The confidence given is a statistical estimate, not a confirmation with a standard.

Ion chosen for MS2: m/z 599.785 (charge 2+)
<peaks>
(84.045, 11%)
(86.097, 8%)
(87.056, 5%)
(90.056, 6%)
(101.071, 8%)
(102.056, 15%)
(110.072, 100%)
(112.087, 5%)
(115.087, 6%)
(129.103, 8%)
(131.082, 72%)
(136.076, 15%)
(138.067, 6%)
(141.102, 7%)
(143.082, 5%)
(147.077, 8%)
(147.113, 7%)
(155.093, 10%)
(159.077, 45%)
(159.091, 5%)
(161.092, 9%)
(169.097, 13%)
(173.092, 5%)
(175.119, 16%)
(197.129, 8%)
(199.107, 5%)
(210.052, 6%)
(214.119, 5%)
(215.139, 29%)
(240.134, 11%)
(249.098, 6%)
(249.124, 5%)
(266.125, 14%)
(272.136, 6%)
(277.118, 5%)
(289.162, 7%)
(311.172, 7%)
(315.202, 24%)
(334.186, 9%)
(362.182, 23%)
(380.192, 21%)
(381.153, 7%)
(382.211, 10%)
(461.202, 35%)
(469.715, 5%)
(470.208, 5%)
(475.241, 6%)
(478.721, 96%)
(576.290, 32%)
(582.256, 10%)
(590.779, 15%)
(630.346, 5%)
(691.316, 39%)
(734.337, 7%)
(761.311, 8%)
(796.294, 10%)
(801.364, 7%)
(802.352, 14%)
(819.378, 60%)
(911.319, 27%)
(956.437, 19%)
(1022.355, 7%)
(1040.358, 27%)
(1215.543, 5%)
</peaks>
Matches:
* EIHQDTWNR, 0.99
Modifications: none | Elemental formula: C51H75N17O17 | Calculated monoisotopic mass: 1197.5527 Da | Intensity explained: 55% | Cleavages seen: 7 of 8 | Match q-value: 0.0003 | Neutral mass: 1197.555 Da
Ion assignments: y1 175.119, y2 289.162, y3 475.241, y4 576.290, y5 691.316, y6 819.378, y7 956.437, y7²⁺ 478.721, b3 380.192, y2-NH3 272.136, y6-H2O 801.364, y6-NH3 802.352, y7-H2O²⁺ 469.715, y7-NH3²⁺ 470.208, b3-H2O 362.182, a1 102.056, a2 215.139, precursor-H2O²⁺ 590.779, internal HQ 266.125, internal HQD 381.153, immonium E-H2O 84.045, immonium L/I 86.097, immonium N 87.056, immonium Q 101.071, immonium H 110.072, immonium R-NH3 112.087, immonium W 159.091

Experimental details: The study covers Caenorhabditis elegans and Homo sapiens. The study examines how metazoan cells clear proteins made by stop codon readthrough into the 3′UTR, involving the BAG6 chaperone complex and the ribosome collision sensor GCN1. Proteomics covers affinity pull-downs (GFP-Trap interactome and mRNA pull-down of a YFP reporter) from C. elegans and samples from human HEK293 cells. The digestion used trypsin. Instrument used: Q Exactive HF. Fragmentation used: HCD.